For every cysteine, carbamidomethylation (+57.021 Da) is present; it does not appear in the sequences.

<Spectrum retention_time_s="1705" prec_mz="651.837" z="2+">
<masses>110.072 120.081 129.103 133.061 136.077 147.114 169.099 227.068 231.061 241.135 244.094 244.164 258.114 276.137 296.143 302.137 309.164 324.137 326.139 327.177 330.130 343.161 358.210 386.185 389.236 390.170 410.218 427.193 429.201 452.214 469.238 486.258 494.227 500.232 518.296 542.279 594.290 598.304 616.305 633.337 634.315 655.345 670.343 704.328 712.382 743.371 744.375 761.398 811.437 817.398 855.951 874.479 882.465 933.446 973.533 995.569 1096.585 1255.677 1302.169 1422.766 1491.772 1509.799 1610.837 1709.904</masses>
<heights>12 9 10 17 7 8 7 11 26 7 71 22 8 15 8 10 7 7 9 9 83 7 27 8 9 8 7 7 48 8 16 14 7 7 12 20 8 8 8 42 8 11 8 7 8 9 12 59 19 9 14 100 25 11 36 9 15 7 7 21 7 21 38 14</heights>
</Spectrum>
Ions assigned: {"120.081": "immonium F", "129.103": "y1-18", "147.114": "y1", "231.061": "b2", "244.164": "y2", "276.137": "internal QF", "302.137": "a3", "330.130": "b3", "358.210": "y3", "429.201": "b4", "469.238": "y4-17", "486.258": "y4", "542.279": "b5", "616.305": "y5-17", "633.337": "y5", "670.343": "b6", "744.375": "y6-17", "761.398": "y6", "817.398": "b7", "874.479": "y7", "973.533": "y8"}
Possible sequences:
1. DDVVIQFQNPK (prob. 0.99)
PTMs: none
Intensity explained: 53%
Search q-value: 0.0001
Neutral mass: 1301.659 Da
Stretches of unproven order: none

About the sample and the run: Recorded for this sample: organism: Hordeum vulgare; strain: Golden Promise; material: embryo; extract: phosphopeptide enrichment (HAMMOC, titania). The digest was prepared with trypsin. Instrument: TripleTOF 5600.